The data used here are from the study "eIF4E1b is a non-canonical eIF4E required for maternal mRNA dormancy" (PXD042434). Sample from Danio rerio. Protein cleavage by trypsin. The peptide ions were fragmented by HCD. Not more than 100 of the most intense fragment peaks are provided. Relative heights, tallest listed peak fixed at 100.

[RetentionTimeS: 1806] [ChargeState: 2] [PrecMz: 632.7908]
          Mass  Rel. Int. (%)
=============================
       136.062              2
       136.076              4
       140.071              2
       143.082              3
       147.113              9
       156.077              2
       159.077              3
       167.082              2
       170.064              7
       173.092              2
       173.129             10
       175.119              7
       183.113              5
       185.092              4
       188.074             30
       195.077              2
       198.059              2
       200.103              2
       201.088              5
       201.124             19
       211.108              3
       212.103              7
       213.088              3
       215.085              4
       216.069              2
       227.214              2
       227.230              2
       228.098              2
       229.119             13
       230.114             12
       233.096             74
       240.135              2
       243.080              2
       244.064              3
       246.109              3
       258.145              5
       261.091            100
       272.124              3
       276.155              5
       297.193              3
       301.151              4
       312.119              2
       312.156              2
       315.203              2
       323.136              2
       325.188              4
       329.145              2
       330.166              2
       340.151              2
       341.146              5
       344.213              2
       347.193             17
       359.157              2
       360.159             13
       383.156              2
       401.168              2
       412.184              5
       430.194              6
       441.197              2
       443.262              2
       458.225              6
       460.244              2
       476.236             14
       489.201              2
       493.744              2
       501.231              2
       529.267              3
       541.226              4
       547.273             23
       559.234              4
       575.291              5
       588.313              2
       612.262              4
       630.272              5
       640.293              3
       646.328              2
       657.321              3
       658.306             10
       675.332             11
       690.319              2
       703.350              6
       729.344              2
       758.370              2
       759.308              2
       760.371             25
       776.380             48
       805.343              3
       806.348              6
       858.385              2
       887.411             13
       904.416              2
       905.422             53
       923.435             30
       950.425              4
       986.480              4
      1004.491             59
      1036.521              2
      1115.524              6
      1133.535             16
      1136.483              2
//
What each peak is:
* 147.113 = y1+
* 276.155 = y2+
* 347.193 = y3+
* 476.236 = y4+
* 547.273 = y5+
* 675.332 = y6+
* 776.380 = y7+
* 905.422 = y8+
* 1004.491 = y9+
* 1133.535 = y10+
* 261.091 = b2+
* 360.159 = b3+
* 489.201 = b4+
* 258.145 = y2-H2O+
* 330.166 = y3-NH3+
* 458.225 = y4-H2O+
* 529.267 = y5-H2O+
* 657.321 = y6-H2O+
* 658.306 = y6-NH3+
* 758.370 = y7-H2O+
* 887.411 = y8-H2O+
* 986.480 = y9-H2O+
* 493.744 = y9-H2O++
* 1115.524 = y10-H2O+
* 243.080 = b2-H2O+
* 233.096 = a2+
* 173.092 = int AE-CO
* 200.103 = int QA
* 201.088 = int AE
* 201.124 = int EV-CO
* 211.108 = int EV-H2O
* 229.119 = int EV
* 272.124 = int AEA
* 301.151 = int TQA
* 329.145 = int QAE
* 341.146 = int ETQ-H2O
* 359.157 = int ETQ
* 401.168 = int AEAE
* 430.194 = int ETQA
Match: MEVETQAEAEK (99%)
Modifications: none
Theoretical neutral mass: 1263.5653 Da
Explained intensity: 67%
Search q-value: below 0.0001
Species: Danio rerio
Order not shown by the fragments: none
Likely co-fragmented peptide: AASIYGGAGGQGTR, 2+, precursor 633.32. Ions: b2+ 143.082, y1+ 175.119, b3+ 230.114, y6+ 575.291, y7+ 646.328, y8+ 703.350, y9+ 760.371, y10+ 923.435, y11+ 1036.521